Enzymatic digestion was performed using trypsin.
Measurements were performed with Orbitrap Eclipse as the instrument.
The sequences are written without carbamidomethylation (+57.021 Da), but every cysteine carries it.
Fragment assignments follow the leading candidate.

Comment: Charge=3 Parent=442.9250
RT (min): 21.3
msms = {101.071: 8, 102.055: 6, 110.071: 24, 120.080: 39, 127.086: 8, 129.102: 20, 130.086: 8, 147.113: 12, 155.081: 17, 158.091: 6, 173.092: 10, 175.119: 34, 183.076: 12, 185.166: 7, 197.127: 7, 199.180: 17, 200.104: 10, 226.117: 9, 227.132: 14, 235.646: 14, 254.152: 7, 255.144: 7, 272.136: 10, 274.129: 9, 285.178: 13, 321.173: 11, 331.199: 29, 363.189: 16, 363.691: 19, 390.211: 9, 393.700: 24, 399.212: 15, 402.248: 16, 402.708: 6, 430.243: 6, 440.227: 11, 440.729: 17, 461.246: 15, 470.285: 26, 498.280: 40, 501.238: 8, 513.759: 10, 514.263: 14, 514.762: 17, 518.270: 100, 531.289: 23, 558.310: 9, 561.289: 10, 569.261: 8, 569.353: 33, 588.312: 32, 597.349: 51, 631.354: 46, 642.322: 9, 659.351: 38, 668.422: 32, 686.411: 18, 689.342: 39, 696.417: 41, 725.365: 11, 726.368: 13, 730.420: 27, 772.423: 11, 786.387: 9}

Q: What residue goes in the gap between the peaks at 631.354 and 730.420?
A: With a residue mass of 99.068, valine (V) matches the gap of 99.066.

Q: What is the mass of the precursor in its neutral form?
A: A neutral mass of 1325.753 Da follows from (m/z − 1.00728) × 3.

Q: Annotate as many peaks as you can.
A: 101.071 (imm(Q)) | 158.091 (y1-NH3) | 175.119 (y1) | 272.136 (y2-NH3) | 390.211 (y3) | 399.212 (b4) | 461.246 (y4) | 470.285 (a5) | 498.280 (b5) | 501.238 (y5-NH3) | 518.270 (y5) | 569.353 (a6) | 597.349 (b6) | 631.354 (y6) | 668.422 (a7) | 696.417 (b7) | 730.420 (y7)

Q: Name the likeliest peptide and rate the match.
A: GRGQVVVIGATNR
Match probability: 99%

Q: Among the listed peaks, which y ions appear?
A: y1, y3, y4, y5, y6 and y7.

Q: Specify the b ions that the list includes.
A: b4, b5, b6 and b7.

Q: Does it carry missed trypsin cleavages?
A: n = 1; after R2.

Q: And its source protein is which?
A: Cell division protein CDC48CY (CDC48CY, A0A125YX45), residues 343 to 355.